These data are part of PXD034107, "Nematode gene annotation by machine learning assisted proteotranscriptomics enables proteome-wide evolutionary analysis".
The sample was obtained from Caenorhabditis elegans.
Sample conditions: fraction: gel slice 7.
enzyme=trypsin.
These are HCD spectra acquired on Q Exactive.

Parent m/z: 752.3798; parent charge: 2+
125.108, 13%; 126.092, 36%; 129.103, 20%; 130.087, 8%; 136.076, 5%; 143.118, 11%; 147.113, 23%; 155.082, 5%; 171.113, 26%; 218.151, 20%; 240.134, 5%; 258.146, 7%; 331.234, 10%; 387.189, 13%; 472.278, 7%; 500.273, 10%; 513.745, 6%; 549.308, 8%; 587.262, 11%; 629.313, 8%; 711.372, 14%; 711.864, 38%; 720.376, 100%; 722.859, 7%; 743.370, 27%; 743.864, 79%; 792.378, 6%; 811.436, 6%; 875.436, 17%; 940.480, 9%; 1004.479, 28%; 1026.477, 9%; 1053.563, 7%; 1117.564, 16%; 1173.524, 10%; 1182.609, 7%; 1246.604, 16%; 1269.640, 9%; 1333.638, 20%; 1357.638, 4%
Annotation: 129.103 y(1)-H2O+, 130.087 y(1)-NH3+, 136.076 imm(Y), 143.118 a(1)+, 147.113 y(1)+, 171.113 b(1)+, 218.151 y(2)+, 240.134 b(2)-H2O+, 258.146 b(2)+, 331.234 y(3)+, 387.189 b(3)+, 472.278 a(4)+, 500.273 b(4)+, 513.745 b(8)++, 549.308 y(5)+, 587.262 b(9)++, 629.313 b(5)+, 720.376 prec-CH4SO++, 743.370 prec-H2O++, 743.864 prec-NH3++, 792.378 b(6)+, 811.436 y(7)-CH4SO+, 875.436 y(7)+, 940.480 y(8)-CH4SO+, 1004.479 y(8)+, 1026.477 b(8)+, 1053.563 y(9)-CH4SO+, 1117.564 y(9)+, 1173.524 b(9)+, 1182.609 y(10)-CH4SO+, 1246.604 y(10)+, 1269.640 y(11)-CH4SO+, 1333.638 y(11)+, 1357.638 b(11)+
Proposed peptide: [Acetyl]-KSEIEYYAM[Oxidation]LAK, high
Elemental formula: C68H106N14O22S
Calculated mass: 1502.7327 Da
Precursor mass error: +8.2 ppm
Intensity explained: 83%
Protein match: Large ribosomal subunit protein eL30 (rpl-30, Q9XWS4)
Protein's organism: Caenorhabditis elegans
Precursor neutral mass: 1502.745 Da